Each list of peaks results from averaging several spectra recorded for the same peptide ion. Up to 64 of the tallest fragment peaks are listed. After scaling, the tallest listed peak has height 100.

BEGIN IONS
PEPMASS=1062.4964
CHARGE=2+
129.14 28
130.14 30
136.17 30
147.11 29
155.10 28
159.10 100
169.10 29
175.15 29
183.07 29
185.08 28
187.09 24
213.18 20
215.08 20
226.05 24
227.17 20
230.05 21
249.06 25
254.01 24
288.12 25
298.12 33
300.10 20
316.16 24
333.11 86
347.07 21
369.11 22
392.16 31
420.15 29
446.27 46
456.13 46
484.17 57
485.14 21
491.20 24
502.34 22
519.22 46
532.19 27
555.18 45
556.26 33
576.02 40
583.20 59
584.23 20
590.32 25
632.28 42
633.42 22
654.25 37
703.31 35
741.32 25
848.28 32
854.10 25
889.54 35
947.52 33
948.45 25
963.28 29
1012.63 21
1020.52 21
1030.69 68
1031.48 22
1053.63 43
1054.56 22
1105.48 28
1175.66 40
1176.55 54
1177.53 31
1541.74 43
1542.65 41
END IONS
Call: AM[+15.9949]QHVASYDSAVSEWLWK (0.99)
Order not shown by the fragments: A1-Q3, Y8-D9, S10-A11, S13-E14
Interpreted peaks: y1 = 147.11 | y2 = 333.11 | y3 = 446.27 | y4 = 632.28 | y6 = 848.28 | y7 = 947.52 | y9 = 1105.48 | y13 = 1541.74 | y15++ = 889.54 | b3 = 347.07 | b4 = 484.17 | b5 = 583.20 | b6 = 654.25 | b7 = 741.32 | y1-H2O = 129.14 | y2-NH3 = 316.16 | a4 = 456.13 | a5 = 555.18 | prec-H2O++ = 1053.63 | imm(Y) = 136.17 | imm(W) = 159.10 | b4 13C = 485.14 | b5 13C = 584.23 | y4 13C = 633.42 | y7 13C = 948.45 | y13 13C = 1542.65

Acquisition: The sample is from Zea mays. The experiment used HCD for fragmentation. Fragment masses are of low resolution, good to about 0.5 m/z.